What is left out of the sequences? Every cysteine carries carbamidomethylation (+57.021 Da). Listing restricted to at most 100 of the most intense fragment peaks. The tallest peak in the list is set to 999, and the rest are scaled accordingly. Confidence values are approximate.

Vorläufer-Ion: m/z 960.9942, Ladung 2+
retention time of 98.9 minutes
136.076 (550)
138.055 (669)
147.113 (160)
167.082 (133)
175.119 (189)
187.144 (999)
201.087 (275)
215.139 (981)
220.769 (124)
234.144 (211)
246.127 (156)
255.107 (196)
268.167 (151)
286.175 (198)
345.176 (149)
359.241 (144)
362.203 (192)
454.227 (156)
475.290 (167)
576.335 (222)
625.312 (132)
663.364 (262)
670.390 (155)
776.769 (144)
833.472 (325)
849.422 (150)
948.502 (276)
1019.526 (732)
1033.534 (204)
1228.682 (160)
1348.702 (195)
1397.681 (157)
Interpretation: TLAEGTDTLADGLSTLQSK (99%)
Mods: none | Molecular formula: C80H137N21O33 | Precursor error: +2.6 ppm
Marked peaks: 147.113 y1, 234.144 y2, 362.203 y3, 475.290 y4, 576.335 y5, 663.364 y6, 833.472 y8, 948.502 y9, 1019.526 y10, 1348.702 y13, 215.139 b2, 286.175 b3, 345.176 y3-NH3, 268.167 b3-H2O, 454.227 b5-H2O, 187.144 a2, 201.087 internal AE

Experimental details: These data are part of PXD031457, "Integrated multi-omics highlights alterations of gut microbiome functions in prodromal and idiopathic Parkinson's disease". Fecal proteins reduced (DTT), alkylated (iodoacetamide), SP3 bead clean-up, trypsin digestion, two peptide elution fractions; nanoLC on Acclaim PepMap C18 coupled via TriVersa NanoMate to Q Exactive HF, full MS 350-1550 m/z at 120,000 resolution, label-free. Recorded for this sample: organism: human gut metagenome; material: feces; clinical group: idiopathic REM sleep behaviour disorder. The peptides come from proteins digested with trypsin. Data were collected on Q Exactive HF.